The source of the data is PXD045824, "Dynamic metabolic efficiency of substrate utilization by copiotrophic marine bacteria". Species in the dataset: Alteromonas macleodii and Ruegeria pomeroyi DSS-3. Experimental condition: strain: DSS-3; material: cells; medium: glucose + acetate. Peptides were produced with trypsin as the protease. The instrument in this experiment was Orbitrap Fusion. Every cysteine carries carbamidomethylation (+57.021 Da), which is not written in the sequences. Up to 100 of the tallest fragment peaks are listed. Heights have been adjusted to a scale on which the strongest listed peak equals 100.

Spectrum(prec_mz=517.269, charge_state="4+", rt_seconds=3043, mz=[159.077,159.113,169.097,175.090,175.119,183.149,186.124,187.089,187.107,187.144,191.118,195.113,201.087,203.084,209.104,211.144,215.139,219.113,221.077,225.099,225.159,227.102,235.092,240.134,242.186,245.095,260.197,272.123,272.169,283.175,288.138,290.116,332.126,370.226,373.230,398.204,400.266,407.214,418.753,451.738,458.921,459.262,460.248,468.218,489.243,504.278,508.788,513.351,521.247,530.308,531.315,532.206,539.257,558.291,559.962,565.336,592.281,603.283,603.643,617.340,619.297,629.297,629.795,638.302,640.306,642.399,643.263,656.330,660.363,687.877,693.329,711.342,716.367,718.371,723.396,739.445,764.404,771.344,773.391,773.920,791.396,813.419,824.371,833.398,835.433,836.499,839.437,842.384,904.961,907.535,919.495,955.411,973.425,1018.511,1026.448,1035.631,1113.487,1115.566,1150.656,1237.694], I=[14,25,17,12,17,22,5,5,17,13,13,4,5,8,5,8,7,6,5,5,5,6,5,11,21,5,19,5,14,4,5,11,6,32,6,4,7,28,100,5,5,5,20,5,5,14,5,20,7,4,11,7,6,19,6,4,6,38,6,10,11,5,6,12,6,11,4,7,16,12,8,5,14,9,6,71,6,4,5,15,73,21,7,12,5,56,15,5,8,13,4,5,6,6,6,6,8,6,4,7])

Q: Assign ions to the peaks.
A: [(175.12, "y1"), (272.17, "y2"), (400.27, "y3"), (513.35, "y4"), (642.40, "y5"), (739.45, "y6"), (370.23, "y6 2+"), (836.50, "y7"), (418.75, "y7 2+"), (907.54, "y8"), (1035.63, "y9"), (1150.66, "y10"), (1237.69, "y11"), (687.88, "y12 2+"), (458.92, "y12 3+"), (723.40, "y13 2+"), (773.92, "y14 2+"), (839.44, "y15 2+"), (559.96, "y15 3+"), (904.96, "y16 2+"), (603.64, "y16 3+"), (656.33, "y18 3+"), (187.11, "b2"), (169.10, "b2-H2O"), (240.13, "b3-H2O"), (159.11, "a2"), (159.08, "int(SA)"), (175.09, "int(AM-CO)"), (195.11, "int(PP)"), (203.08, "int(AM)"), (209.10, "int(AH)"), (225.10, "int(HS)"), (227.10, "int(PE)"), (242.19, "int(LK)"), (290.12, "int(SAM)"), (468.22, "int(HSDK)"), (565.34, "int(PPELK)")]

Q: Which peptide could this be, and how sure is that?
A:
- VSAMMTAHSDKAPPELKPR, 99%

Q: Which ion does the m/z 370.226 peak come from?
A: What appears at m/z 370.226 is y6 2+, namely the last 6 residues (PELKPR), charge 2+.

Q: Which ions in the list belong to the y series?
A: y1, y2, y3, y4, y5, y6, y7, y8, y9, y10, y11, y12, y13, y14, y15, y16 and y18.